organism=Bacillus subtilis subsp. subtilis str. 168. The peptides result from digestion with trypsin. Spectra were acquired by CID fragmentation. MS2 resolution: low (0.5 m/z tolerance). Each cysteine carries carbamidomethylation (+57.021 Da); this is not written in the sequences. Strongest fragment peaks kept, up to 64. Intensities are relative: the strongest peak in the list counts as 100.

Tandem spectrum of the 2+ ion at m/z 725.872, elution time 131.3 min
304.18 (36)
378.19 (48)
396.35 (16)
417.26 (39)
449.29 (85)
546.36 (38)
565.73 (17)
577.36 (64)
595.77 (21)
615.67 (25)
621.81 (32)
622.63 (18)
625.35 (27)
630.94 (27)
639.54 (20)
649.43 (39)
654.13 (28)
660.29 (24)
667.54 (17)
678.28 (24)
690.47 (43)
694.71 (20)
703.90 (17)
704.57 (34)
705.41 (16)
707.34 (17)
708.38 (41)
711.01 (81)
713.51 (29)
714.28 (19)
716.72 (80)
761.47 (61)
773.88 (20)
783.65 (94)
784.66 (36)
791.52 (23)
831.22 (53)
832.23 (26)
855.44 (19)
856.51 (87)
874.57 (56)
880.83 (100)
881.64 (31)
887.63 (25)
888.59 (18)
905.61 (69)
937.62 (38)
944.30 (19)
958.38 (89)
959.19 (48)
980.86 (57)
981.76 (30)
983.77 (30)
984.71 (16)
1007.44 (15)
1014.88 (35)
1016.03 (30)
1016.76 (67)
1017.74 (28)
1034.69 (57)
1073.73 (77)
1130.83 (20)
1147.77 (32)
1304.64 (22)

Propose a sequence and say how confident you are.
- [Carbamyl]-FILENTLQACAK, 90%

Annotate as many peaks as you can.
304.18 [b2]; 378.19 [y3]; 396.35 [y7^2+]; 417.26 [b3]; 449.29 [y4]; 546.36 [b4]; 577.36 [y5]; 630.94 [y11^2+]; 660.29 [b5]; 690.47 [y6]; 716.72 [parent-H2O^2+]; 761.47 [b6]; 791.52 [y7]; 856.51 [b7-H2O]; 874.57 [b7]; 905.61 [y8]; 1034.69 [y9]; 1073.73 [b9]; 1147.77 [y10]; 1304.64 [b11]